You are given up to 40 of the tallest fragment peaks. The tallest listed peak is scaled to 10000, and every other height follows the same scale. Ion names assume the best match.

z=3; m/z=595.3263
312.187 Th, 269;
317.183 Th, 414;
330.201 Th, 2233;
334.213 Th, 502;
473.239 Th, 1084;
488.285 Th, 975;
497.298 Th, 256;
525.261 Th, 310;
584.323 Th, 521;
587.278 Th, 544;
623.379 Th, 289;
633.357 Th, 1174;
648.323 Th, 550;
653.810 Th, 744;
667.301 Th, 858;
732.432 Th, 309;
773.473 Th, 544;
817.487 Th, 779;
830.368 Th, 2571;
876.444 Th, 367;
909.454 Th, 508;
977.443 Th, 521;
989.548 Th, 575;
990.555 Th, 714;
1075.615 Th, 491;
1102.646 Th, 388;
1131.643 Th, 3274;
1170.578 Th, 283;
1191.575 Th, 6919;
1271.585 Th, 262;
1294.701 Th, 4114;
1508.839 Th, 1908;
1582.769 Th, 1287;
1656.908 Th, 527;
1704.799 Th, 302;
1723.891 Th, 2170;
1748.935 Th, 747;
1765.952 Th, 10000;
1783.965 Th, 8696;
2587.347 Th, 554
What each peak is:
| m/z | ion |
|---|---|
| 633.357 | y5 |
| 317.183 | y5(2+) |
| 732.432 | y6 +V |
| 1131.643 | y10 |
| 1294.701 | y11 +Y |
| 1508.839 | y12 +K(+86.04) |
| 473.239 | b3-17 |
| 1783.965 | parent |
Candidate peptides:
* QFK(+86.04)YGTQLVHLAHR - weak
Neutral mass: 1782.957 Da

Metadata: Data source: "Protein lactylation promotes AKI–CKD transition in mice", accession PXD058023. This sample is of Mus musculus origin. Experimental condition: material: kidney. Peptides were produced with trypsin as the protease. Acquired on timsTOF Pro. Fragment m/z values are singly charged equivalents where a charge could be assigned, and as recorded otherwise.